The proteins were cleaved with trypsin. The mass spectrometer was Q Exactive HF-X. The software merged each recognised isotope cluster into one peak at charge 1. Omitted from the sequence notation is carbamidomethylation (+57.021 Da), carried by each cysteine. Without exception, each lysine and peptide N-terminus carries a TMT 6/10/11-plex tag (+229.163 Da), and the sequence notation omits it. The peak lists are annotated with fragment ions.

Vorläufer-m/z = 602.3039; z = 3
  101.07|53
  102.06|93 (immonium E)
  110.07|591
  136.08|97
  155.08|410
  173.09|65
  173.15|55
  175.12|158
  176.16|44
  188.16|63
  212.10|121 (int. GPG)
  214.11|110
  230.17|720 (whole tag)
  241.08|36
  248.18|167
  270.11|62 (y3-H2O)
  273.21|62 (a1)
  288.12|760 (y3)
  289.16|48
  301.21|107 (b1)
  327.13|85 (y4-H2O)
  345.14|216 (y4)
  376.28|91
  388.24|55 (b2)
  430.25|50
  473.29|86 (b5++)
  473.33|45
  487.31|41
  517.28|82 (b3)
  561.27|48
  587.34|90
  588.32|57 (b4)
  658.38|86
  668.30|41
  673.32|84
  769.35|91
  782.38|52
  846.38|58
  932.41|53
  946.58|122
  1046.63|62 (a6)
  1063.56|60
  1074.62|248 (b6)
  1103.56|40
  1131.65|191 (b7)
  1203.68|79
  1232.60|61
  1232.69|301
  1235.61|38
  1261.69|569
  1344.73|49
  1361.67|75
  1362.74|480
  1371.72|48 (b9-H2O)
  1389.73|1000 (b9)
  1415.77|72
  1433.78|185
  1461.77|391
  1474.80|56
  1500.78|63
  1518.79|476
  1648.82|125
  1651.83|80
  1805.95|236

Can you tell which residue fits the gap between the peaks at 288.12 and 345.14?
The residue mass of glycine (G) is 57.02, which matches the gap of 57.02.

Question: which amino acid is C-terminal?
D, that is, aspartate.

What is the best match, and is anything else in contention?
ASEAKEGEEAGPGD
Posterior probability: 99%

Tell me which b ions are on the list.
b1, b2, b3, b4, b5, b6, b7 and b9.

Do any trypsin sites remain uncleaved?
1, located after K5.

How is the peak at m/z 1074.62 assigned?
The signal at m/z 1074.62 corresponds to b6, namely the first 6 residues (ASEAKE), charge 1+.

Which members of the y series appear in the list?
y3 and y4.